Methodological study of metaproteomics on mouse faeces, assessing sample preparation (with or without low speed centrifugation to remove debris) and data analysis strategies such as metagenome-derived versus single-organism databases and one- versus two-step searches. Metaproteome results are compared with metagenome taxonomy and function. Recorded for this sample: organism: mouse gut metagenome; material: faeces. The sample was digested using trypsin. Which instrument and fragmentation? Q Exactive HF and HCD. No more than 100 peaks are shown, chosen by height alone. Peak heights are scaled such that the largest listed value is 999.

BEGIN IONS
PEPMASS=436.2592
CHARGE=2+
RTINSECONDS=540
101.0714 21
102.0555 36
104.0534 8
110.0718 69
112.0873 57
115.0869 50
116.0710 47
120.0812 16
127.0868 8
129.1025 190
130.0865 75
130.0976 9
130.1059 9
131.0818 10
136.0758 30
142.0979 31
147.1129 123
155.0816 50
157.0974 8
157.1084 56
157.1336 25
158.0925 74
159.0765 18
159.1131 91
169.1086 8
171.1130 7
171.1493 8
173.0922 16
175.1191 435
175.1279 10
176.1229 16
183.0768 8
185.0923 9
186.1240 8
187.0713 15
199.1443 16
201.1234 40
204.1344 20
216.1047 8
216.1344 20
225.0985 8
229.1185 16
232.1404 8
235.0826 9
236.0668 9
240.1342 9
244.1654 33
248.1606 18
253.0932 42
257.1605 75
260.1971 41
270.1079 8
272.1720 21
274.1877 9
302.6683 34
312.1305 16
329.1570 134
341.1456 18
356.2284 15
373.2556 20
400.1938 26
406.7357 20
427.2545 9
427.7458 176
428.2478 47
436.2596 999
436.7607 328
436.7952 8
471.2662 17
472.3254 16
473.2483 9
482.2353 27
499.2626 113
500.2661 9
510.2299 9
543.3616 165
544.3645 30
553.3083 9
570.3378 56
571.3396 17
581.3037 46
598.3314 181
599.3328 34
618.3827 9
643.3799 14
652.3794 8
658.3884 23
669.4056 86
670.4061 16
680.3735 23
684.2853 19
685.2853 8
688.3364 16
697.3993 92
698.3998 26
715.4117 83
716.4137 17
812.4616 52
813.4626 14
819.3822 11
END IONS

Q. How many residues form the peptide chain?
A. A total of 8 residues.

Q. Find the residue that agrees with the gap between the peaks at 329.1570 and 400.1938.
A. Gap: 71.0368 | Match: alanine (A) | Residue mass: 71.0371

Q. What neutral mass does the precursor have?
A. (m/z − 1.00728) × 2 = 870.504 Da.

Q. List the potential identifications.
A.
- RGDAVVVR	almost certain, 99%

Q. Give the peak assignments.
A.
112.0873 Imm-R-NH3
157.1084 y1-H2O
158.0925 y1-NH3
159.0765 int. DA-CO
171.1130 int. AV
171.1493 int. VV-CO
175.1191 y1
176.1229 y1 13C
187.0713 int. DA
199.1443 int. VV
257.1605 y2-NH3
274.1877 y2
312.1305 b3-NH3
329.1570 b3
356.2284 y3-NH3
373.2556 y3
400.1938 b4
427.2545 precursor-H2O^2
427.7458 precursor-NH3^2
428.2478 precursor-NH3^2 13C
436.2596 precursor^2
436.7607 precursor^2 13C
471.2662 a5
472.3254 y4
482.2353 b5-NH3
499.2626 b5
500.2661 b5 13C
543.3616 y5
544.3645 y5 13C
570.3378 a6
571.3396 a6 13C
581.3037 b6-NH3
598.3314 b6
599.3328 b6 13C
658.3884 y6
669.4056 a7
670.4061 a7 13C
680.3735 b7-NH3
697.3993 b7
698.3998 b7 13C
715.4117 y7
716.4137 y7 13C

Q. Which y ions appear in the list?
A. y1, y2, y3, y4, y5, y6 and y7.

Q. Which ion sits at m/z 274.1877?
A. What appears at m/z 274.1877 is y2, namely the last 2 residues (VR), charge 1+.

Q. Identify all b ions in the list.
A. b3, b4, b5, b6 and b7.

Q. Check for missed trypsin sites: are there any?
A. 1 altogether: after R1.